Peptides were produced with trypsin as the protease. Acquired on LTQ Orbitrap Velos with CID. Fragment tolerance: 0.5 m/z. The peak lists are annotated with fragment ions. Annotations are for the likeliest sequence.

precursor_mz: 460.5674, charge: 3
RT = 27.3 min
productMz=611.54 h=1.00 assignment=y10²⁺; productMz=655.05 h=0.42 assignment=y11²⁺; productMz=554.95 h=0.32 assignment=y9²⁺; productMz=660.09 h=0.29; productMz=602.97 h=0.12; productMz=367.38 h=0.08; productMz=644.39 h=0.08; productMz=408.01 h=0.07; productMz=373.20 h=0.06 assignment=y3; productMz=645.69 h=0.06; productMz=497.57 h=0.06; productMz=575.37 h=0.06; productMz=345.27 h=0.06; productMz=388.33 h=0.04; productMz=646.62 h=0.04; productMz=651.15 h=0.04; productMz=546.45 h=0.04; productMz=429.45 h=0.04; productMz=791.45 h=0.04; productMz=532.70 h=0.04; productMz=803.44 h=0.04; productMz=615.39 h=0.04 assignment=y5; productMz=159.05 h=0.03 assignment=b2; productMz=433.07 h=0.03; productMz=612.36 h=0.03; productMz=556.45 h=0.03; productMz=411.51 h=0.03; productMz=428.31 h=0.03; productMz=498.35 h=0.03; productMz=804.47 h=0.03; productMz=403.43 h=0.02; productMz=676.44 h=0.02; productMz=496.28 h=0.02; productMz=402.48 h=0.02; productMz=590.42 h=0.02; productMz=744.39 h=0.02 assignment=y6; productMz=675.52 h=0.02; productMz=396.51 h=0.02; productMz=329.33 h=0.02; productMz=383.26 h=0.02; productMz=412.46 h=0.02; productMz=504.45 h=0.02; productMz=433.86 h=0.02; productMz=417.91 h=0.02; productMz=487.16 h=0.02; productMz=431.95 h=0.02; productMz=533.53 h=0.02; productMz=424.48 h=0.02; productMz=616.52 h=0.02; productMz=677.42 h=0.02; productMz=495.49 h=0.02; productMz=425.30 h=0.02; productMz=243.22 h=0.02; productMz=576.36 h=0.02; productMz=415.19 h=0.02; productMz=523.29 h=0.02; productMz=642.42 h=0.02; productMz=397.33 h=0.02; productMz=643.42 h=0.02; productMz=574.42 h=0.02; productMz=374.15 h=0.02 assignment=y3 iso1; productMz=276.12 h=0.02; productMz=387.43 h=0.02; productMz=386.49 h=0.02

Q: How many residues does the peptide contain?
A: 12 residues long.

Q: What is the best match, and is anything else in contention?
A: ASINHLENQPEK - firm

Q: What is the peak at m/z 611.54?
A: The peak at m/z 611.54 is y10²⁺: the last 10 residues (INHLENQPEK), charge 2+.

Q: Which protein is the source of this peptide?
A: ATPase dynein-related AAA domain-containing protein (mhp696, Q5ZZL2, Mesomycoplasma hyopneumoniae), residues 279 to 290.